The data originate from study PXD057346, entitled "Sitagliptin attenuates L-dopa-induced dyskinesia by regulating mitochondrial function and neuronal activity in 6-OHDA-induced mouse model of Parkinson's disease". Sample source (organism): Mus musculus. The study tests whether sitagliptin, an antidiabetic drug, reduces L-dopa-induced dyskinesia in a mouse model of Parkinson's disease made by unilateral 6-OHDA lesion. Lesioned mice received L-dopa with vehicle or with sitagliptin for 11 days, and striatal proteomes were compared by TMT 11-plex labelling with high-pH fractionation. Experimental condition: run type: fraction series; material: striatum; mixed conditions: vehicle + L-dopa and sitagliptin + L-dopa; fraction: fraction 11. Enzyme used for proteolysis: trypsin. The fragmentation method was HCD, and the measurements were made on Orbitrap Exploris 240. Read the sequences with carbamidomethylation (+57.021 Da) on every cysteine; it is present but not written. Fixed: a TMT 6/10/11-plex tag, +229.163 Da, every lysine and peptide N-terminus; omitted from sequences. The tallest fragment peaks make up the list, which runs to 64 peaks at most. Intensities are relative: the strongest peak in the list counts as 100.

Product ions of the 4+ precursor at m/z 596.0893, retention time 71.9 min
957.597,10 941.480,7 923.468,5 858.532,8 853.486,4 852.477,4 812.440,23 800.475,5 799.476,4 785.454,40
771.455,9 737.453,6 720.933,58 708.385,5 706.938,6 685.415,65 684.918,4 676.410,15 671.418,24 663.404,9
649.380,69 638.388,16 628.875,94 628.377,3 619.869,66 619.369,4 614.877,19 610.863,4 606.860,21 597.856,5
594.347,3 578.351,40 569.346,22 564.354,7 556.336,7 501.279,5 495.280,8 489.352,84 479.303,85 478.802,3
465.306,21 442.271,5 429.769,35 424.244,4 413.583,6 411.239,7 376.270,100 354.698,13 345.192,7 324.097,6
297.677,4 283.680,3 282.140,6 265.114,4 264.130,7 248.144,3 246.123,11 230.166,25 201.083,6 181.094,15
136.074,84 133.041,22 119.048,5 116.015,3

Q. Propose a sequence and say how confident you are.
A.
1) DGVKVPTTLAEYCIK (prob. 0.99)

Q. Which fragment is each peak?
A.
mz,ion
376.270,y1
628.875,b8++
479.303,b5++
136.074,imm. Y
489.352,y2
649.380,y3
619.869,b8-H2O++
685.415,b9++
720.933,b10++
578.351,b7++
785.454,b11++
429.769,b4++
230.166,tag ion
812.440,y4
569.346,b7-H2O++
133.041,imm. C(cam)
676.410,b9-H2O++
957.597,b5
858.532,b4
941.480,y5
345.192,b1
324.097,internal YC
201.083,internal AE
923.468,y5-H2O
501.279,b3
Likely interfering peptide: GHAVNLLDVPVPVAR (3+, m/z 596.02): b2 424.244, y4 442.271, b3 495.280, b4 594.347, y6 638.388, b5 708.385, y7 737.453, y8 852.477